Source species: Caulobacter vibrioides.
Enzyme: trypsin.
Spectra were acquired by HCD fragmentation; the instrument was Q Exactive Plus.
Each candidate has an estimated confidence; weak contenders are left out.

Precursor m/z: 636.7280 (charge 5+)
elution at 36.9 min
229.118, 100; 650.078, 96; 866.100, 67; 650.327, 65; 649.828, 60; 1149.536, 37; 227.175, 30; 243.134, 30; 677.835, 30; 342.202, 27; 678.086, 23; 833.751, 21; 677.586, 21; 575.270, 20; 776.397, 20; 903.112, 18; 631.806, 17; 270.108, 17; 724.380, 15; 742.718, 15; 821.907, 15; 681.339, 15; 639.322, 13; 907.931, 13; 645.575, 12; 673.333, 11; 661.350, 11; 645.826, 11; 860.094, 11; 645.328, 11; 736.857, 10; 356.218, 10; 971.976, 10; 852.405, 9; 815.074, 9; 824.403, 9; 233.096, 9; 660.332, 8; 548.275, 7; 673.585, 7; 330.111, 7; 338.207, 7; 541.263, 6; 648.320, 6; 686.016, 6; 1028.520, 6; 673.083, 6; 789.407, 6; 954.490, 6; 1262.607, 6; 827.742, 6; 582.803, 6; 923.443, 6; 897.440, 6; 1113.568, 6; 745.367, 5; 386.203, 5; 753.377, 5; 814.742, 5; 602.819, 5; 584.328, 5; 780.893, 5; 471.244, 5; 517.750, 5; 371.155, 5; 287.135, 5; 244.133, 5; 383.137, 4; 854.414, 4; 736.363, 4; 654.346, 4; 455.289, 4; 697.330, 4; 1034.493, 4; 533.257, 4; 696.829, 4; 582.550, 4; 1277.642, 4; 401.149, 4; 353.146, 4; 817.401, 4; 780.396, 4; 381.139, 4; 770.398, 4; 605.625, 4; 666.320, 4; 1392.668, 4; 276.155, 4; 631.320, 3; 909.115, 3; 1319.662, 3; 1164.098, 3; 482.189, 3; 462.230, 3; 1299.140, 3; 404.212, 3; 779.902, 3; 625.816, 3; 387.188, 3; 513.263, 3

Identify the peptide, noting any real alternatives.
VEILEPGDTGLIKGDHLDKPEFDKEQEK (0.99)

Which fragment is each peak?
227.175 -> int. IL, 229.118 -> b2, 243.134 -> int. EI, 270.108 -> int. PGD, 276.155 -> y2, 338.207 -> int. EIL-H2O, 342.202 -> b3, 356.218 -> int. EIL, 371.155 -> int. PGDT, 386.203 -> y3-H2O, 387.188 -> y3-NH3, 404.212 -> y3, 455.289 -> b4, 462.230 -> y7(2+), 533.257 -> y4, 541.263 -> int. PGDTGL, 548.275 -> y13(3+), 575.270 -> y9(2+), 584.328 -> b5, 605.625 -> y15(3+), 639.322 -> y10(2+), 648.320 -> y16(3+), 661.350 -> y5, 686.016 -> y17(3+), 696.829 -> y11(2+), 697.330 -> y11(2+) M+1, 742.718 -> y19(3+), 753.377 -> y12(2+), 776.397 -> y20(3+), 814.742 -> y21(3+), 815.074 -> y21(3+) M+1, 821.907 -> y13(2+), 833.751 -> y22(3+), 866.100 -> y23(3+), 907.931 -> y15(2+), 909.115 -> y24(3+), 923.443 -> y7, 971.976 -> y16(2+), 1028.520 -> y17(2+), 1113.568 -> y19(2+), 1149.536 -> y9, 1164.098 -> y20(2+), 1277.642 -> y10, 1392.668 -> y11

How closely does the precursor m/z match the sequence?
Calculated m/z 636.7280 implies an error of +0.1 ppm.

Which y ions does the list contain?
y2, y3, y4, y5, y7, y9, y10, y11, y12, y13, y15, y16, y17, y19, y20, y21, y22, y23 and y24.